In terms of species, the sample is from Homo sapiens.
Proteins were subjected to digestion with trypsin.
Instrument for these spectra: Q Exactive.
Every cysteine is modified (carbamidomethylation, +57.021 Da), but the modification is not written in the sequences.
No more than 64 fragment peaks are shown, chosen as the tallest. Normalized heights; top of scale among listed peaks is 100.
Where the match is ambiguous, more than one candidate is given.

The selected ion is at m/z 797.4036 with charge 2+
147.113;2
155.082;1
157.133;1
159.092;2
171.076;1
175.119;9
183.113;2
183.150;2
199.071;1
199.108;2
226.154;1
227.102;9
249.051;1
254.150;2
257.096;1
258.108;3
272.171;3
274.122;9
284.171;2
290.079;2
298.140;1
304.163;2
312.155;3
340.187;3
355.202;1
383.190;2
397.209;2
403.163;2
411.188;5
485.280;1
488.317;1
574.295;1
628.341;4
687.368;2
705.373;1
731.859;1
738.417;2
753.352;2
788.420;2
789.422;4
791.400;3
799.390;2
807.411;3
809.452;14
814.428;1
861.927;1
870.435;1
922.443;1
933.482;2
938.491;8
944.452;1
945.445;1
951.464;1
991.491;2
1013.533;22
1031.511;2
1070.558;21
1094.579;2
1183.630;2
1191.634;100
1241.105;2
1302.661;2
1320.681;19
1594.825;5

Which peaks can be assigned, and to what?
175.119 y1, 199.108 int. EP-28, 226.154 int. PK(fo)-28, 227.102 int. EP, 254.150 int. PK(fo), 274.122 b2, 290.079 int. CE, 383.190 int. EPK(fo), 403.163 b3, 488.317 y4, 731.859 y12-18(2+), 738.417 y6, 809.452 y7, 938.491 y8, 1094.579 y9, 1191.634 y10, 1302.661 y11-18, 1320.681 y11

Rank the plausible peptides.
LCEPK(fo)EASYSLIR, 90%

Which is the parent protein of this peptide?
Heterochromatin protein 1-binding protein 3 (HP1BP3, Q5SSJ5), residues 270 to 282.

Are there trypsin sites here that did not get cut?
No missed cleavages.